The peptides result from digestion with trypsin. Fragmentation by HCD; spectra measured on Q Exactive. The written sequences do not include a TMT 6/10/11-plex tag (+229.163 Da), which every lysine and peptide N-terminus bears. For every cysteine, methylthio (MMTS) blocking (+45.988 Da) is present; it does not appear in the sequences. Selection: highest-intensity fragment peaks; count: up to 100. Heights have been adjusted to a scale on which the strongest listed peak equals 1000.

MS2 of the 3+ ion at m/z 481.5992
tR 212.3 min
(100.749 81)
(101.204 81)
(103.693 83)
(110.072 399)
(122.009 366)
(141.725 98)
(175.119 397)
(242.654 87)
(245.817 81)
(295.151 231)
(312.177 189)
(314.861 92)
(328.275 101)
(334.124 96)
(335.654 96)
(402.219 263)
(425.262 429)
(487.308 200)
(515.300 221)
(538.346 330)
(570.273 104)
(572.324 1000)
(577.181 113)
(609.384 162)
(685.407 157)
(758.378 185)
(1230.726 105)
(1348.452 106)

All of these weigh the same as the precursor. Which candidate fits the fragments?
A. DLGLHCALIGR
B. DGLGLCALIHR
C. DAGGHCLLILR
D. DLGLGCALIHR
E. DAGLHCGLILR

Chosen: B (DGLGLCALIHR).

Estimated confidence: 99%
Peak identities:
| m/z | ion |
|---|---|
| 110.07 | immonium H |
| 175.12 | y1 |
| 295.15 | y2-NH3 |
| 312.18 | y2 |
| 334.12 | internal-LCA |
| 402.22 | b2 |
| 425.26 | y3 |
| 487.31 | a3 |
| 515.30 | b3 |
| 538.35 | y4 |
| 572.32 | b4 |
| 609.38 | y5 |
| 685.41 | b5 |
| 758.38 | y6 |